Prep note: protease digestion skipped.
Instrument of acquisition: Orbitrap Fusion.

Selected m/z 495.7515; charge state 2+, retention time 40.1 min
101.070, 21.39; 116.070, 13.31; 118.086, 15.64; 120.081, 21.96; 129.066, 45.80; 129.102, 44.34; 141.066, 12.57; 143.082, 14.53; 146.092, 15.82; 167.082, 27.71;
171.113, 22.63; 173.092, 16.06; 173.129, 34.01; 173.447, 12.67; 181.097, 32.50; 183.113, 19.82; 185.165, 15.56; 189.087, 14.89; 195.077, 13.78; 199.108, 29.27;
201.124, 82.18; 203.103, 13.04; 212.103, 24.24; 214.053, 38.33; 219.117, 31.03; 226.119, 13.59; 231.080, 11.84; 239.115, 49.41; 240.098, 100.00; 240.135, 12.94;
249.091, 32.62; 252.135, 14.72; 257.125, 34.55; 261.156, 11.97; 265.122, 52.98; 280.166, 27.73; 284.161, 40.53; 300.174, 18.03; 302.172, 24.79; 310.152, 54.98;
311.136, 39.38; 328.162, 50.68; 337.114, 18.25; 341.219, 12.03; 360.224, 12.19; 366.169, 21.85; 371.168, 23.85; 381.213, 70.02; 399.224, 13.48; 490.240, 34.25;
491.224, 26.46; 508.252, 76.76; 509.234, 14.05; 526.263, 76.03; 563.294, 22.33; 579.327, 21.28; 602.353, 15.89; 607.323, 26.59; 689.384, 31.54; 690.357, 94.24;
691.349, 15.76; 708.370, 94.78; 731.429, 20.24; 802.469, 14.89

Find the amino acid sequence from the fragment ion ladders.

The precursor appears at m/z 495.7515 with charge 2+; its neutral mass is 989.488 Da.

Beginning at water plus a proton (19.018), read the y ions from the C-terminus:
y1 118.086: +99.068 = V
y2 265.122: +147.036 = M(+15.99)
y3 366.169: +101.047 = T
From the last y ion to the intact peptide (MH+): 624.33 = a gap of unknown composition

b ions in order from the N-terminus, measured from a proton (1.007):
b2 257.125: +256.118 = a mass that would fit Q + Q
b3 328.162: +71.037 = A
b5 526.263: +198.101 = a gap that fits P + T (order open)

Across the two ladders, b 526.263 to the complement of y 366.169: 99.07 = V

Together the steps give <256.118>A<198.101>VTM[Oxidation]V, with each open stretch written as its mass.

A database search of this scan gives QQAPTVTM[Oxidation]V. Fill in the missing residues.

QQ weighs 256.117, for the gap of 256.118.
PT weighs 198.100, for the gap of 198.101.
The peptide's calculated mass is 989.485 Da.

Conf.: 0.99
Peak annotations:
a1	101.070
y1	118.086
y2-CH4SO	201.124
b2-H2O	239.115
b2-NH3	240.098
b2	257.125
y2	265.122
y3-CH4SO	302.172
b3-H2O	310.152
b3-NH3	311.136
b3	328.162
y3	366.169
internal PTVT	399.224
b5-H2O	508.252
b5-NH3	509.234
b5	526.263
b6-H2O	607.323
b7-H2O	708.370